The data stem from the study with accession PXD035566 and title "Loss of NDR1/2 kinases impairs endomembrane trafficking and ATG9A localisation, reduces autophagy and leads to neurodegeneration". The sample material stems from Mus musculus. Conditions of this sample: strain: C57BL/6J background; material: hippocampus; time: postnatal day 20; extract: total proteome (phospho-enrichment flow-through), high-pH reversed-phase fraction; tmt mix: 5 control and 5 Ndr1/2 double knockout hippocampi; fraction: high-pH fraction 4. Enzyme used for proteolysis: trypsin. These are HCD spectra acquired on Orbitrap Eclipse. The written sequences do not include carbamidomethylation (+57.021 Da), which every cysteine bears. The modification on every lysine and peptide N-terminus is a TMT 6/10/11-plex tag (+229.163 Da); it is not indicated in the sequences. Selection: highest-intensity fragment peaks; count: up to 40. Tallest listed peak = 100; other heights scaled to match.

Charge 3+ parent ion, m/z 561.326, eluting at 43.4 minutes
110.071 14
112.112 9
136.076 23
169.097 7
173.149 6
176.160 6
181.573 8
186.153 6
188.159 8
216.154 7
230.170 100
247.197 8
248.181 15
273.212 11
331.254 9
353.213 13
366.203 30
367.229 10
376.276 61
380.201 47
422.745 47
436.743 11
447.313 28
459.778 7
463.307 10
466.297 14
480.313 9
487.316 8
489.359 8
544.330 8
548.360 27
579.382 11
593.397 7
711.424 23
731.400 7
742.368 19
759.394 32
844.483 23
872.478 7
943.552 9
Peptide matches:
1) RDGSNIVYTAK (99%)
Modified residues: only the fixed ones
Formula: C68[13C]8H126N18[15N]2O22
Calculated monoisotopic mass: 1680.9565 Da
Share of listed intensity explained: 57%
Bond coverage: 6 of 10
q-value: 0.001
Fragment ions: 136.08 = imm. Y, 230.17 = cleaved tag, 376.28 = y1, 380.20 = b5++, 436.74 = b6++, 447.31 = y2, 548.36 = y3, 711.42 = y4, 731.40 = a5, 742.37 = b5-NH3, 759.39 = b5, 844.48 = a6, 872.48 = b6